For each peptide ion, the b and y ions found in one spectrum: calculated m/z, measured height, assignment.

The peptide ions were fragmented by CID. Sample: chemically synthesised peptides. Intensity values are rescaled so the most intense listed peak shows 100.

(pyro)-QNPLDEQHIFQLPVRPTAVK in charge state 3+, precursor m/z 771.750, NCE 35
246.181; 2 "y2"
258.163; 3 "y5^2"
317.218; 2 "y3"
323.135; 16 "b3"
385.748; 3 "y7^2"
418.266; 3 "y4"
434.274; 16 "y8^2"
436.219; 9 "b4"
473.207; 5 "b8^2"
490.816; 12 "y9^2"
515.319; 9 "y5"
529.749; 6 "b9^2"
551.246; 17 "b5"
554.846; 16 "y10^2"
603.283; 8 "b10^2"
628.380; 47 "y11^2"
667.312; 11 "b11^2"
671.420; 16 "y6"
680.289; 12 "b6"
684.922; 33 "y12^2"
723.854; 19 "b12^2"
753.451; 70 "y13^2"
808.347; 27 "b7"
817.480; 28 "y14^2"
821.915; 6 "b14^2"
867.541; 64 "y8"
882.002; 66 "y15^2"
899.965; 16 "b15^2"
939.515; 61 "y16^2"
945.406; 23 "b8"
948.492; 6 "b16^2"
980.625; 19 "y9"
996.057; 16 "y17^2"
999.016; 12 "b17^2"
1034.534; 56 "b18^2"
1044.584; 17 "y18^2"
1058.490; 30 "b9"
1084.068; 100 "b19^2"
1101.605; 6 "y19^2"
1108.684; 9 "y10"
1205.559; 11 "b10"
1255.752; 11 "y11"
1333.617; 16 "b11"
1368.836; 3 "y12"
1446.701; 14 "b12"

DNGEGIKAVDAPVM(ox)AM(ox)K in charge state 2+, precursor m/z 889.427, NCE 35
294.148; 2 "y2"
365.185; 6 "y3"
473.163; 2 "b5"
512.221; 14 "y4"
584.286; 2 "b12^2"
596.807; 1 "y11^2"
611.289; 3 "y5"
681.860; 1 "y13^2"
707.338; 9 "b14^2"
708.342; 90 "y6"
714.342; 45 "b7"
742.856; 2 "b15^2"
746.381; 1 "y14^2"
774.892; 4 "y15^2"
779.379; 100 "y7"
785.379; 28 "b8"
816.374; 4 "b16^2"
831.913; 50 "y16^2"
894.406; 12 "y8"
993.474; 58 "y9"
999.474; 63 "b10"
1064.511; 83 "y10"
1070.511; 52 "b11"
1167.564; 1 "b12"
1266.632; 12 "b13"
1413.668; 7 "b14"
1484.705; 4 "b15"
1631.740; 2 "b16"

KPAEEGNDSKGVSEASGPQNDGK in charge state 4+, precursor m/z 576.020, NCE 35
204.134; 10 "y2"
226.155; 3 "b2"
319.161; 6 "y3"
329.661; 63 "y6^2"
358.172; 54 "y7^2"
363.674; 3 "b7^2"
401.688; 59 "y8^2"
421.188; 3 "b8^2"
426.235; 1 "b4"
433.204; 10 "y4"
433.877; 3 "b13^3"
437.207; 10 "y9^2"
464.704; 4 "b9^2"
476.892; 13 "b14^3"
500.571; 39 "b15^3"
525.913; 4 "y16^3"
528.751; 6 "b10^2"
529.581; 37 "b16^3"
545.244; 13 "y11^2"
548.588; 24 "b17^3"
555.277; 13 "b5"
557.262; 4 "b11^2"
561.263; 15 "y5"
563.927; 24 "y17^3"
580.939; 6 "b18^3"
606.796; 17 "b12^2"
623.289; 6 "y13^2"
625.949; 3 "y19^3"
650.312; 8 "b13^2"
658.315; 96 "y6"
661.640; 7 "b20^3"
668.963; 4 "y20^3"
687.336; 7 "y14^2"
692.642; 7 "y21^3"
699.982; 14 "b21^3"
714.834; 45 "b14^2"
715.337; 92 "y7"
718.989; 21 "b22^3"
724.993; 3 "y22^3"
726.342; 4 "b7"
730.852; 4 "y15^2"
750.352; 100 "b15^2"
793.868; 69 "b16^2"
802.369; 31 "y8"
822.379; 58 "b17^2"
841.369; 8 "b8"
873.406; 6 "y9"
928.401; 1 "b9"

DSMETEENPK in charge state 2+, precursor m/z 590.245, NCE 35
203.066; 4 "b2"
244.166; 23 "y2"
334.107; 8 "b3"
358.208; 34 "y3"
359.174; 4 "y6^2"
463.149; 36 "b4"
487.251; 30 "y4"
489.216; 66 "y8^2"
532.732; 6 "y9^2"
564.197; 23 "b5"
616.294; 38 "y5"
693.240; 9 "b6"
717.341; 100 "y6"
822.282; 25 "b7"
846.384; 64 "y7"
936.325; 25 "b8"
977.424; 15 "y8"

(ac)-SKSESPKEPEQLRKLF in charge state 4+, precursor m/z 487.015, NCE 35
166.086; 9 "y1"
226.155; 4 "y5^3"
258.145; 3 "b2"
279.170; 2 "y2"
281.129; 3 "b5^2"
282.187; 2 "y4^2"
311.855; 1 "y7^3"
338.729; 2 "y5^2"
345.177; 3 "b3"
393.703; 13 "b7^2"
402.758; 11 "y6^2"
407.265; 2 "y3"
429.919; 4 "y10^3"
458.225; 11 "b8^2"
462.270; 15 "y11^3"
467.279; 3 "y7^2"
474.219; 11 "b4"
491.280; 4 "y12^3"
506.751; 5 "b9^2"
513.599; 2 "b13^3"
515.806; 48 "y8^2"
534.295; 4 "y13^3"
556.297; 15 "b14^3"
561.251; 5 "b5"
563.366; 100 "y4"
571.272; 14 "b10^2"
580.327; 18 "y9^2"
593.992; 39 "b15^3"
606.004; 23 "y15^3"
635.302; 2 "b11^2"
644.375; 10 "y10^2"
658.304; 5 "b6"
676.450; 4 "y5"
691.844; 4 "b12^2"
692.901; 11 "y11^2"
736.417; 7 "y12^2"
786.399; 4 "b7"
800.938; 1 "y13^2"
804.509; 2 "y6"
833.942; 2 "b14^2"
844.454; 3 "y14^2"
915.442; 1 "b8"

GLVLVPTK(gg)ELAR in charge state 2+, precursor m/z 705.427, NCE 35
270.181; 12 "b3"
383.265; 19 "b4"
464.764; 11 "y7^2"
482.334; 22 "b5"
488.283; 1 "y4"
514.298; 7 "y8^2"
570.840; 5 "y9^2"
620.375; 6 "y10^2"
928.521; 100 "y7"
1027.589; 14 "y8"
1140.674; 3 "y9"
1235.736; 1 "b11"

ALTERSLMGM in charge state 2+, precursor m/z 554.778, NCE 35
185.128; 8 "b2"
207.080; 35 "y2"
286.176; 59 "b3"
338.120; 29 "y3"
451.204; 5 "y4"
451.742; 10 "b8^2"
462.717; 40 "y8^2"
480.253; 19 "b9^2"
519.260; 6 "y9^2"
538.236; 10 "y5"
571.320; 11 "b5"
658.352; 5 "b6"
694.337; 10 "y6"
771.436; 54 "b7"
823.380; 10 "y7"
902.476; 100 "b8"
924.428; 43 "y8"
959.498; 19 "b9"

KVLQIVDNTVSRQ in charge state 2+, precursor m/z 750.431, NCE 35
228.171; 2 "b2"
303.178; 5 "y2"
341.255; 8 "b3"
390.210; 16 "y3"
455.771; 2 "b8^2"
459.736; 1 "y8^2"
469.313; 3 "b4"
489.278; 11 "y4"
516.278; 1 "y9^2"
580.307; 2 "y10^2"
582.397; 18 "b5"
590.326; 11 "y5"
599.346; 2 "b11^2"
636.849; 5 "y11^2"
677.396; 91 "b12^2"
681.466; 18 "b6"
686.383; 34 "y12^2"
704.369; 88 "y6"
796.493; 55 "b7"
819.396; 60 "y7"
910.536; 3 "b8"
918.464; 100 "y8"
1011.583; 6 "b9"
1031.548; 64 "y9"
1110.652; 14 "b10"
1159.607; 26 "y10"
1197.684; 6 "b11"
1272.691; 45 "y11"
1353.785; 7 "b12"
1371.759; 15 "y12"

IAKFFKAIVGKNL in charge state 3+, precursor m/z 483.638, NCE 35
157.115; 16 "b3^2"
185.128; 25 "b2"
230.650; 5 "b4^2"
246.145; 7 "y2"
265.668; 6 "y5^2"
313.223; 13 "b3"
322.211; 5 "y6^2"
357.729; 7 "y7^2"
368.231; 23 "b6^2"
374.240; 6 "y3"
403.750; 37 "b7^2"
421.777; 4 "y8^2"
431.261; 51 "y4"
460.292; 62 "b4"
495.311; 3 "y9^2"
509.826; 25 "b9^2"
530.330; 80 "y5"
538.337; 3 "b10^2"
568.845; 37 "y10^2"
602.384; 45 "b11^2"
607.360; 23 "b5"
632.892; 100 "y11^2"
643.414; 21 "y6"
659.406; 35 "b12^2"
668.411; 98 "y12^2"
714.451; 19 "y7"
735.455; 35 "b6"
806.492; 12 "b7"
919.576; 4 "b8"
1018.645; 2 "b9"

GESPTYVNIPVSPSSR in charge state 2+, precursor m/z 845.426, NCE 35
446.236; 7 "y4"
533.268; 9 "y5"
635.267; 4 "b6"
708.878; 26 "y13^2"
729.389; 100 "y7"
734.336; 8 "b7"
752.394; 11 "y14^2"
816.915; 4 "y15^2"
956.516; 19 "y9"
961.463; 38 "b9"
1055.584; 12 "y10"
1157.584; 5 "b11"
1218.648; 2 "y11"
1244.616; 6 "b12"

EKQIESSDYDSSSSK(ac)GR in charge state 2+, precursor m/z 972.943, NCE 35
386.203; 6 "b3"
402.246; 8 "y3"
459.214; 2 "b8^2"
489.278; 9 "y4"
499.287; 5 "b4"
576.310; 14 "y5"
615.765; 1 "y11^2"
628.330; 10 "b5"
659.281; 1 "y12^2"
663.342; 15 "y6"
715.362; 8 "b6"
723.803; 2 "y13^2"
728.807; 2 "b13^2"
750.374; 91 "y7"
780.345; 2 "y14^2"
802.394; 13 "b7"
844.374; 6 "y15^2"
857.376; 2 "b15^2"
865.401; 41 "y8"
885.887; 1 "b16^2"
908.421; 25 "y16^2"
917.421; 18 "b8"
1028.464; 73 "y9"
1080.484; 2 "b9"
1143.491; 30 "y10"
1195.511; 32 "b10"
1230.523; 52 "y11"
1282.543; 1 "b11"
1317.555; 100 "y12"
1369.575; 3 "b12"
1446.598; 70 "y13"
1456.607; 5 "b13"
1559.682; 29 "y14"
1687.741; 10 "y15"
1713.745; 3 "b15"

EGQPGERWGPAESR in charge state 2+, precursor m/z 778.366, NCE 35
262.151; 21 "y2"
391.194; 1 "y3"
462.231; 1 "y4"
470.717; 1 "b8^2"
479.746; 17 "y8^2"
559.283; 6 "y5"
598.247; 3 "b6"
616.305; 11 "y6"
621.305; 16 "y11^2"
685.334; 2 "y12^2"
691.310; 1 "b13^2"
713.845; 100 "y13^2"
754.348; 9 "b7"
802.384; 15 "y7"
940.427; 3 "b8"
958.485; 4 "y8"
997.449; 4 "b9"
1087.528; 1 "y9"
1165.538; 7 "b11"
1294.581; 34 "b12"
1381.613; 4 "b13"